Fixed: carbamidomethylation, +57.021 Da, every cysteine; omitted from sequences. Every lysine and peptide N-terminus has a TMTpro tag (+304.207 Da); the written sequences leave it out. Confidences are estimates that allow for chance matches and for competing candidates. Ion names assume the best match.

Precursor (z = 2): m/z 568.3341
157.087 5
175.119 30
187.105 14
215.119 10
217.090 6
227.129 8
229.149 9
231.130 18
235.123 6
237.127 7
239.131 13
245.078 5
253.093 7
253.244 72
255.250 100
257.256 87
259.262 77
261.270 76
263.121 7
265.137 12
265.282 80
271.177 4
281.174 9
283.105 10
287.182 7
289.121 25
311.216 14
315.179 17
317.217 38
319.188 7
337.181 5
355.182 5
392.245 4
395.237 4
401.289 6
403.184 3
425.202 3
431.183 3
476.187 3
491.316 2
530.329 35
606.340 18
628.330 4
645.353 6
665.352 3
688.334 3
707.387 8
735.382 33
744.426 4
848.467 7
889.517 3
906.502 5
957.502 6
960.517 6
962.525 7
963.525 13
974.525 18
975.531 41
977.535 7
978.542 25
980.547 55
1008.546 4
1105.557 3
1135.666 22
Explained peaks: 175.119 is y1+; 401.289 is y3+; 530.329 is y4+; 645.353 is y5+; 744.426 is y6+; 392.245 is b1+; 491.316 is b2+; 606.340 is b3+; 735.382 is b4+; 848.467 is b5+; 271.177 is y2-NH3+; 628.330 is y5-NH3+; 707.387 is a4+; 1135.666 is precursor+
Leading candidate: SVDEILR
Chance of being right: 90%
Mods: only the fixed ones | Cleavages seen: 6 of 6 | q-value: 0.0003 | Observed mass: 1134.654 Da | Residues whose order the peaks leave open: none

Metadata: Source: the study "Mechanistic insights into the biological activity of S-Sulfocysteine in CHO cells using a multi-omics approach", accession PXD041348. Source species: Cricetulus griseus. Recorded for this sample: run type: fraction series; strain: CHO-K1 GS; material: cells; extract: tryptic peptides, high pH reversed-phase fraction; fraction: fraction 2. Digestion enzyme: trypsin. Recorded on timsTOF Pro.